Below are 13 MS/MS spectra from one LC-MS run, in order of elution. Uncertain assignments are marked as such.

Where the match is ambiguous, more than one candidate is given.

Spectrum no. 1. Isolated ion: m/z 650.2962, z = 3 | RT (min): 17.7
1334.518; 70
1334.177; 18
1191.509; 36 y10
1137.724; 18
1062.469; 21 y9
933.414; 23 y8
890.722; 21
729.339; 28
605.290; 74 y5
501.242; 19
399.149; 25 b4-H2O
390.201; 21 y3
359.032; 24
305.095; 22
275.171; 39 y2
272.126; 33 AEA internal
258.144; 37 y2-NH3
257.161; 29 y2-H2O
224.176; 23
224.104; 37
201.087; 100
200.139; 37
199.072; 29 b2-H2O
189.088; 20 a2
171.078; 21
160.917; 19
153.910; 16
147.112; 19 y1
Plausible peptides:
- ESAEAAAKEEAEQSQDQK (confidence 90%)
Modified residues: none
Formula: C77H125N23O36
Monoisotopic mass: 1947.8658 Da
Backbone bonds with an ion: 7 of 17
Protein's organism: Sordaria macrospora

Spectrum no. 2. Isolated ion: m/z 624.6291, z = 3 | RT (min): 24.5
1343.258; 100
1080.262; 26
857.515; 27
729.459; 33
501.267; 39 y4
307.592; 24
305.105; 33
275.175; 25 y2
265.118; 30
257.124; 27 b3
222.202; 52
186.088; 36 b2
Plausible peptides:
- ANAQGSIHVADC[+57.0215]FPEQK (confidence 90%)
Modified residues: carbamidomethylation on C12
Formula: C79H122N24O27S
Monoisotopic mass: 1870.8632 Da
Backbone bonds with an ion: 4 of 16
Protein's organism: Sordaria macrospora

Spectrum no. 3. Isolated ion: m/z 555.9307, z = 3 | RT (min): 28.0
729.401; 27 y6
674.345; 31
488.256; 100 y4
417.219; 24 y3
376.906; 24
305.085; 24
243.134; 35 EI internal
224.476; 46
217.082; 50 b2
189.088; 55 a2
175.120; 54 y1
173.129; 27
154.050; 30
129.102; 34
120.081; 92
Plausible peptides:
- SEIEETTM[+15.9949]QLANQR (confidence 90%)
Modified residues: oxidation on M8
Formula: C66H112N20O28S
Monoisotopic mass: 1664.7676 Da
Backbone bonds with an ion: 5 of 13
Protein's organism: Sordaria macrospora

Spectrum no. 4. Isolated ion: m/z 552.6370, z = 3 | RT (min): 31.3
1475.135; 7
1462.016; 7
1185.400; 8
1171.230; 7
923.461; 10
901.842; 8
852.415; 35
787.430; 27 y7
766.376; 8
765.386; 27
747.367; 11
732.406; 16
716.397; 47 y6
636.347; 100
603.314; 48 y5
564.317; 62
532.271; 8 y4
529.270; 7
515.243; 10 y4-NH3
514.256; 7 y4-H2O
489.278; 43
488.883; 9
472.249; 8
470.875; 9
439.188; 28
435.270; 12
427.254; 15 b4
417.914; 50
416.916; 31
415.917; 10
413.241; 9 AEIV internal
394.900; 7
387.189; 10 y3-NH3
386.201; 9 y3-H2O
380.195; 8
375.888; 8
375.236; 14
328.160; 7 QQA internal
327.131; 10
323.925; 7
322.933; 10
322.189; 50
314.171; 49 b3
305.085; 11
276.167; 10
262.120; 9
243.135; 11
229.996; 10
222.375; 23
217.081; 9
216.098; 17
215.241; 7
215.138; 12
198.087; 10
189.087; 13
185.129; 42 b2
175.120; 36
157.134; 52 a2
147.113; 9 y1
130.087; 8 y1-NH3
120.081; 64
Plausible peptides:
- LAEIVSQQAIAQQEK (confidence 99%)
Modified residues: none
Formula: C71H122N20O25
Monoisotopic mass: 1654.8890 Da
Backbone bonds with an ion: 8 of 14
Protein's organism: Sordaria macrospora

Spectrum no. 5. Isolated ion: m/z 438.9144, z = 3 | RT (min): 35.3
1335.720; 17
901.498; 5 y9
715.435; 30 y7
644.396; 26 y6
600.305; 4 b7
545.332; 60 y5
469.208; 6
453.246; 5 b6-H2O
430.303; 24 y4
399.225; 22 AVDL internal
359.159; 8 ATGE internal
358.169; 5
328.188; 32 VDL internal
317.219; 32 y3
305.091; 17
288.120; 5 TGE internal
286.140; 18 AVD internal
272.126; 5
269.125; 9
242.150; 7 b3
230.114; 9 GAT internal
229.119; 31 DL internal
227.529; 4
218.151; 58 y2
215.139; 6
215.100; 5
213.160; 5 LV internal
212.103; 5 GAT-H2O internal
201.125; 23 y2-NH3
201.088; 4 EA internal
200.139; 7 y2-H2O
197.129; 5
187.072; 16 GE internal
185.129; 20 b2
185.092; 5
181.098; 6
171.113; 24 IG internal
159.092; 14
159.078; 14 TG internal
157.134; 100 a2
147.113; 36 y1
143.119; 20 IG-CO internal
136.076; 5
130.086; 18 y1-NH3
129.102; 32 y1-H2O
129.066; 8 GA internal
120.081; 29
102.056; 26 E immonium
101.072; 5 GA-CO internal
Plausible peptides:
- AIGATGEAVDLVAK (confidence 99%)
Modified residues: none
Formula: C57H99N15O20
Monoisotopic mass: 1313.7191 Da
Backbone bonds with an ion: 10 of 13
Protein's organism: Sordaria macrospora

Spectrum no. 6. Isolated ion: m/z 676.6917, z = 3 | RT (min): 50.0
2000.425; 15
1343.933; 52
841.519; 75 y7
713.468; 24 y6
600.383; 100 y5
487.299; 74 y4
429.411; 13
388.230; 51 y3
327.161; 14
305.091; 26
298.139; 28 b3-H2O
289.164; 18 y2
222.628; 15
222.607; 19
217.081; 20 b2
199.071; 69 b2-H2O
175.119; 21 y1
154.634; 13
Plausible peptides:
- DTVPAGTGM[+15.9949]QNVQLLVVNR (confidence 90%)
Modified residues: oxidation on M9
Formula: C85H146N26O29S
Monoisotopic mass: 2027.0470 Da
Backbone bonds with an ion: 8 of 18
Protein's organism: Sordaria macrospora

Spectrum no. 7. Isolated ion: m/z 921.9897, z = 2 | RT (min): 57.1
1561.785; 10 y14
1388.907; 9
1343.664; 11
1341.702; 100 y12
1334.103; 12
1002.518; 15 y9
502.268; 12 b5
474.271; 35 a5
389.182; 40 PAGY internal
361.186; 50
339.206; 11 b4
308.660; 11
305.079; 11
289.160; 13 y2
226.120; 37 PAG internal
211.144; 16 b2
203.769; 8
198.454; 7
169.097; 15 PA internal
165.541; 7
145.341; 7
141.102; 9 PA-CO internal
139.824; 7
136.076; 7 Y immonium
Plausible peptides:
- IPAGYPLESVEVIGENR (confidence 90%)
Modified residues: none
Formula: C82H131N21O27
Monoisotopic mass: 1841.9523 Da
Backbone bonds with an ion: 6 of 16
Protein's organism: Sordaria macrospora

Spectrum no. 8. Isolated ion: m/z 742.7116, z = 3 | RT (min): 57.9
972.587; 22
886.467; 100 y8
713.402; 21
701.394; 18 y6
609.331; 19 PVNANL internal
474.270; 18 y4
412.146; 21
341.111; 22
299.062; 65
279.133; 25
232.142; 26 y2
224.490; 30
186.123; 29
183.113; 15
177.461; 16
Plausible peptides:
- GSPVNANLISC[+57.0215]NLGQQVLEGR (confidence 60%)

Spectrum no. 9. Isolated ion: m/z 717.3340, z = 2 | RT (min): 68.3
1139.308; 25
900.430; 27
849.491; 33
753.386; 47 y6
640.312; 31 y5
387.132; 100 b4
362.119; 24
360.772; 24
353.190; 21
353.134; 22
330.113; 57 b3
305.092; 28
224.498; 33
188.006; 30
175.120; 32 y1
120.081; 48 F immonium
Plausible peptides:
- [-17.0265]-QAM[+15.9949]GFFLTNYSR (confidence 90%)
Modified residues: cyclisation to pyroglutamate on the N-terminus and oxidation on M3
Formula: C65H92N16O19S
Monoisotopic mass: 1432.6445 Da
Backbone bonds with an ion: 5 of 11

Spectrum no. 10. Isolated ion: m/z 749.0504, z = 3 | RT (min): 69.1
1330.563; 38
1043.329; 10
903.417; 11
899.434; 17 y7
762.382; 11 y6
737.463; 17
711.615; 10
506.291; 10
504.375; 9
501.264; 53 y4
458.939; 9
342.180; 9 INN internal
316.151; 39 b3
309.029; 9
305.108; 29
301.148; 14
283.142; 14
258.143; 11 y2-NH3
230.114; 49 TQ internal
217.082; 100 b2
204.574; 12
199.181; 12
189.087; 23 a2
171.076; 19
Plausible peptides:
- TDVATQIINNIYHNFPEQK (confidence 90%)
Modified residues: none
Formula: C100H153N27O32
Monoisotopic mass: 2244.1175 Da
Backbone bonds with an ion: 5 of 18
Protein's organism: Sordaria macrospora

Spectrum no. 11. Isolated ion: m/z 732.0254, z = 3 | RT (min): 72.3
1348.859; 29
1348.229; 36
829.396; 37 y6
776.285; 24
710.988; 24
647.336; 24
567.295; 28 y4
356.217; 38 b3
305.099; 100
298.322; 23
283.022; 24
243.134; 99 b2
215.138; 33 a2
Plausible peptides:
- LEILYQSTAM[+15.9949]QAFDFC[+57.0215]LK (confidence 60%)

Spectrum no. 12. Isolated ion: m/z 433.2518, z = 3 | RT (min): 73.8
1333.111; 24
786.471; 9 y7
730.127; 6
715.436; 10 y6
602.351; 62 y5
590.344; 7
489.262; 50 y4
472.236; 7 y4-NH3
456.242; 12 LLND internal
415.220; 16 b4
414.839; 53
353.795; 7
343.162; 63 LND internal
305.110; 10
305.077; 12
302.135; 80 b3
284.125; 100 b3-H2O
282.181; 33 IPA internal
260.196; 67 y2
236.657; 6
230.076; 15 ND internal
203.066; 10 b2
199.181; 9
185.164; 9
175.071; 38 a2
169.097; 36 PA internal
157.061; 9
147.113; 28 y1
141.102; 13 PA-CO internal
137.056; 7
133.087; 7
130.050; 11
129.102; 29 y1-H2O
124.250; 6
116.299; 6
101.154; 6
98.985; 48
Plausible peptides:
- DSVIPALLNDLK (confidence 99%)
Modified residues: none
Formula: C58H100N14O19
Monoisotopic mass: 1296.7289 Da
Backbone bonds with an ion: 9 of 11
Protein's organism: Sordaria macrospora

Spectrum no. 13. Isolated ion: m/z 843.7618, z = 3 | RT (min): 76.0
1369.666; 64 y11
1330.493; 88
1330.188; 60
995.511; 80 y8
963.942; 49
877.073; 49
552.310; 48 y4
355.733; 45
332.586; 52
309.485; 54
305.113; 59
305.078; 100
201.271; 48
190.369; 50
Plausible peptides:
- YTLLNGDNGIVC[+57.0215]TLDQTVYLTR (confidence 60%)

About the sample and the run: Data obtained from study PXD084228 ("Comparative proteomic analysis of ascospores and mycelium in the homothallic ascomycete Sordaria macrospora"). Sample organism: Sordaria macrospora. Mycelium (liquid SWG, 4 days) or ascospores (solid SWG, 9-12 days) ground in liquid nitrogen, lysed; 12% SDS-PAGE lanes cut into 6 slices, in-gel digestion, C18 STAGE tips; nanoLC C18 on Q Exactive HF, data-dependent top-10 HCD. The sample: genotype: wild type; medium: SWG medium. The proteins were cleaved with trypsin. Fragment spectra were generated by HCD and measured on Q Exactive HF.